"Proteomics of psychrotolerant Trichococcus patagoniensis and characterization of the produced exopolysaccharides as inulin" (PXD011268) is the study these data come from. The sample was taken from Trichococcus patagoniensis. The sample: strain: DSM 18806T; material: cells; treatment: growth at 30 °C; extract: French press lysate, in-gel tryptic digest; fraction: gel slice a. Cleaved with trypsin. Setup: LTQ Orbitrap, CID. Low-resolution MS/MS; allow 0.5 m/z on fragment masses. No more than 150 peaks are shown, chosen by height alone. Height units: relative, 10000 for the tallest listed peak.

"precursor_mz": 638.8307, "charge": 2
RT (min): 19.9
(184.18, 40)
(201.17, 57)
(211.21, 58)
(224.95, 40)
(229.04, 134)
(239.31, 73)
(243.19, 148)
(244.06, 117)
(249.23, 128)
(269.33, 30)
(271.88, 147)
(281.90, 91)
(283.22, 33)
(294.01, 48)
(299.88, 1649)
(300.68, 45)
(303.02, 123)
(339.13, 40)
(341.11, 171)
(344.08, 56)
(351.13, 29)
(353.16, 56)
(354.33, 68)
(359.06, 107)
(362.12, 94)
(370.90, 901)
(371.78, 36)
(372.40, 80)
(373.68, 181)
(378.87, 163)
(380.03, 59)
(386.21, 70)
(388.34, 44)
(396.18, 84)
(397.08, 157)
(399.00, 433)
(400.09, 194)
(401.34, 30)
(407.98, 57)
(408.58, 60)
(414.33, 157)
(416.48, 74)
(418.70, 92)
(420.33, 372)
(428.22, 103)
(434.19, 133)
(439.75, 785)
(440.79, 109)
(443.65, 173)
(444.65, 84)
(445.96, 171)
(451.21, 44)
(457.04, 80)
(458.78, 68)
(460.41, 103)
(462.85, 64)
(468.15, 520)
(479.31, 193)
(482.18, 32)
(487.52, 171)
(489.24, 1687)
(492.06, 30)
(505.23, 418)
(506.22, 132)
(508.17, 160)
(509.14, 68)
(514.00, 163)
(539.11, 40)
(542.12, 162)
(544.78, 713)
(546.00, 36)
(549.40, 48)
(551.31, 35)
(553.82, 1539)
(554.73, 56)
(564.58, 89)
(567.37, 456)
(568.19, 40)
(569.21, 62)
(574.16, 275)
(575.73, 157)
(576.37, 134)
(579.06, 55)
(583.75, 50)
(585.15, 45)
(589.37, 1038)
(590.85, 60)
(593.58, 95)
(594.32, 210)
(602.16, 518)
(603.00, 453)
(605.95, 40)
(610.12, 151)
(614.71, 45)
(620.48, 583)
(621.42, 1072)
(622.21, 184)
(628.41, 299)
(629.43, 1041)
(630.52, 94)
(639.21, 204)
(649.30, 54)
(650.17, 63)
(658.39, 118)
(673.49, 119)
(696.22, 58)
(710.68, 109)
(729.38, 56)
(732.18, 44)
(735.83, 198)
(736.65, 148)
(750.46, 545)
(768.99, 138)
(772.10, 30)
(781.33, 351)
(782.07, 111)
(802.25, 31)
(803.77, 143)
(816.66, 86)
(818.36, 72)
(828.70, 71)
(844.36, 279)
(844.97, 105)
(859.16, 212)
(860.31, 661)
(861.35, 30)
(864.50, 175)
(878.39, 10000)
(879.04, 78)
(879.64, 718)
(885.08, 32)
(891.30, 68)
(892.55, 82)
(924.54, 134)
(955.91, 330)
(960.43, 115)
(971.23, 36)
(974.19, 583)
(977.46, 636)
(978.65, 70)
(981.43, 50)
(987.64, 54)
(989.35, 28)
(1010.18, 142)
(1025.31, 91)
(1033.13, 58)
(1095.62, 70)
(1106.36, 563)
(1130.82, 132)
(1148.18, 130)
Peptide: VAEVPFESDRK [very strong]
Modifications: none; Bonds covered: 8 of 10; Protein: P-type Ca(2+) transporter (C8U37_10563, A0A2T5IMW7); Taxon: Trichococcus patagoniensis
Fragment annotation:
y(4): 505.23
y(6): 781.33
y(7): 878.39
y(7)++: 439.75
y(8): 977.46
y(8)++: 489.24
y(9): 1106.36
y(9)++: 553.82
y(10)++: 589.37
b(3): 299.88
b(4): 399.00
b(8): 859.16
b(9): 974.19
y(7)-H2O: 860.31
y(9)-H2O++: 544.78
a(4): 370.90
a(5): 468.15
p-H2O++: 629.43
y(4) isotope: 506.22
y(7)-H2O isotope: 861.35
y(8) isotope: 978.65